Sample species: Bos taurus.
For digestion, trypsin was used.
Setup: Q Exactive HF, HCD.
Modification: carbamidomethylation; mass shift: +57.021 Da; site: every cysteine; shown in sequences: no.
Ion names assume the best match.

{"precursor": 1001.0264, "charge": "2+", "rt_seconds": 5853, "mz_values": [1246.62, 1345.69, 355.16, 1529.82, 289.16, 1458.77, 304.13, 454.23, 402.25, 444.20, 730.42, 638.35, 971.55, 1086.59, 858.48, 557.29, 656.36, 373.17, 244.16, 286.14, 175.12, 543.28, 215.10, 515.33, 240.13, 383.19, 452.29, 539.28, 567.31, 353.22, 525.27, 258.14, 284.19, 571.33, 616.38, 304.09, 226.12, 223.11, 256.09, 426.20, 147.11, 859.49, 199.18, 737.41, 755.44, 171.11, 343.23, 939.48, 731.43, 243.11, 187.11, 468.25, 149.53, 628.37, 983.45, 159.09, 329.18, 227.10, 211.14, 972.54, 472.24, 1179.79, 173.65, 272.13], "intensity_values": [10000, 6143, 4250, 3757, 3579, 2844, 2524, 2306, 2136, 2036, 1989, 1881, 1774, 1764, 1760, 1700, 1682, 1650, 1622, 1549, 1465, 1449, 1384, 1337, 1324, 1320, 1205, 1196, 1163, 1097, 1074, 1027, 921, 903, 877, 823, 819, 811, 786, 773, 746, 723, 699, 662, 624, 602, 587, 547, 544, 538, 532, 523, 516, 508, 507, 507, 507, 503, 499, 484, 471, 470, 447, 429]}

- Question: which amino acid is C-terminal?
  Arginine, R.

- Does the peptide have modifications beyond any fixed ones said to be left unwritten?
  None to report.

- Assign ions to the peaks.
  175.12 -> y1+, 289.16 -> y2+, 402.25 -> y3+, 515.33 -> y4+, 616.38 -> y5+, 730.42 -> y6+, 858.48 -> y7+, 971.55 -> y8+, 1086.59 -> y9+, 1246.62 -> y10+, 1345.69 -> y11+, 1458.77 -> y12+, 1529.82 -> y13+, 215.10 -> b2+, 286.14 -> b3+, 373.17 -> b4+, 472.24 -> b5+, 543.28 -> b6+, 656.36 -> b7+, 272.13 -> y2-NH3+, 355.16 -> b4-H2O+, 454.23 -> b5-H2O+, 525.27 -> b6-H2O+, 638.35 -> b7-H2O+, 737.41 -> b8-H2O+, 187.11 -> a2+, 258.14 -> a3+, 628.37 -> a7+, 171.11 -> int. VA, 243.11 -> int. QN, 284.19 -> int. VAL, 329.18 -> int. NTL

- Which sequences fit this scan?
  VDASVALVCDIQNTLINR [0.99]

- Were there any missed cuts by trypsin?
  No missed cleavages.

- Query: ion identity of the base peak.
  Peak at m/z 1246.62, assigned y10+: the last 10 residues (CDIQNTLINR), charge 1+.

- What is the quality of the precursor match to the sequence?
  m/z (calc) = 1001.0253; error = +1.1 ppm.